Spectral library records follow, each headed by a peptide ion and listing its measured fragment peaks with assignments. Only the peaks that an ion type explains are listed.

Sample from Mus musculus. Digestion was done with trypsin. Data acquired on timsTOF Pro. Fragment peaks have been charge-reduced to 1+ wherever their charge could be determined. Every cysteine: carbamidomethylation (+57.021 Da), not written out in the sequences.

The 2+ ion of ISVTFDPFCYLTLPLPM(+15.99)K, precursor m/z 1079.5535
2158.090  100 precursor / 1957.976  7 y16 / 1858.907  9 y15 / 1495.765  5 y12 / 1023.005  2 y17 2+ / 928.552  3 y8
815.467  5 y7 / 714.418  5 y6 / 663.334  21 b6 / 645.324  6 b6-H2O / 601.336  27 y5 / 548.304  3 b5
530.297  3 b5-H2O / 463.218  3 internal VTFD / 401.237  8 b4 / 391.201  12 y3 / 364.150  2 internal TFD
ID confidence: 99%